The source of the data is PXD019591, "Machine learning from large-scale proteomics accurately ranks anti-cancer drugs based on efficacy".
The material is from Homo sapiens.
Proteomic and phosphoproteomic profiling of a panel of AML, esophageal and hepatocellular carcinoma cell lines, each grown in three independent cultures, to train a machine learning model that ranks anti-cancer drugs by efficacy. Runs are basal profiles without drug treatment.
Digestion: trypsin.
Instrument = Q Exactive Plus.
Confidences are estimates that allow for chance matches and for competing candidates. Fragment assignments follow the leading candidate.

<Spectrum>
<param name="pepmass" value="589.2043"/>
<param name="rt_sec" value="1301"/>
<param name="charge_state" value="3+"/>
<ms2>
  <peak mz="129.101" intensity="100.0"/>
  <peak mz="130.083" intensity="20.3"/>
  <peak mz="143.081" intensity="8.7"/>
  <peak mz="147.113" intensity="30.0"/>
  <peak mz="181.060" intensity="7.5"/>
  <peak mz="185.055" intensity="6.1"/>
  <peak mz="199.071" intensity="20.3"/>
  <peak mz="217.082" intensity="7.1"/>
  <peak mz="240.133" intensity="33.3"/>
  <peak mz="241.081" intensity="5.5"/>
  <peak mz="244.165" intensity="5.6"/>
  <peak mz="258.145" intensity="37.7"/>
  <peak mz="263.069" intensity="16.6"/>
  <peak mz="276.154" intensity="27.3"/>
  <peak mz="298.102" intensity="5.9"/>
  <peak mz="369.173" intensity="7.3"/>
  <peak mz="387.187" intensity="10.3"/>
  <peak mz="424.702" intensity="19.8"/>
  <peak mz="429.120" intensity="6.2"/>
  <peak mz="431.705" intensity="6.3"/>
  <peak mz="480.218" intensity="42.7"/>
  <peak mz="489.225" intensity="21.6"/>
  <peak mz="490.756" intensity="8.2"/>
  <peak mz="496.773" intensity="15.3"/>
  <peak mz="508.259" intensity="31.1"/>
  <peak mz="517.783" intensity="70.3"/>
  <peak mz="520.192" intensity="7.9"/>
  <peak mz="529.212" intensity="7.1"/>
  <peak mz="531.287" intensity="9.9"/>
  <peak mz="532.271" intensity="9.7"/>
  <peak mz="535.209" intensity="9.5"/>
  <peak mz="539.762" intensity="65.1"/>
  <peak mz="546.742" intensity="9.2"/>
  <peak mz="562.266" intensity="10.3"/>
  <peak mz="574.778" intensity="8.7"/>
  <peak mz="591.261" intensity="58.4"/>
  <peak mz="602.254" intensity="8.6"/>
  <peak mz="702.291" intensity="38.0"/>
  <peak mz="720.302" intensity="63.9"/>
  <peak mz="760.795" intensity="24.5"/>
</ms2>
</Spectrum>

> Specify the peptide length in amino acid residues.
The peptide is 14 residues long.

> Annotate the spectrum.
y1-H2O 129.101; y1 147.113; b2-CH4SO 199.071; y2-H2O 258.145; b2 263.069; y2 276.154; y3-H2O 387.187; y7++ 424.702; y8-H2O++ 480.218; y8++ 489.225; y9++ 546.742; y5 591.261; y10-H2O++ 602.254; y6-H2O 702.291; y6 720.302; y13-H3PO4++ 760.795

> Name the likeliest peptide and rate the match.
M(+15.99)DS(+79.97)DEDEKEGEEEK, probability 99%

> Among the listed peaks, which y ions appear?
y1, y2, y5, y6, y7, y8 and y9.

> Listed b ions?
b2.

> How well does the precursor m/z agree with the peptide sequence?
-0.6 ppm, based on a calculated m/z of 589.2046.

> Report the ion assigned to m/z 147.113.
The ion y1 accounts for m/z 147.113: the last residue (K), charge 1+.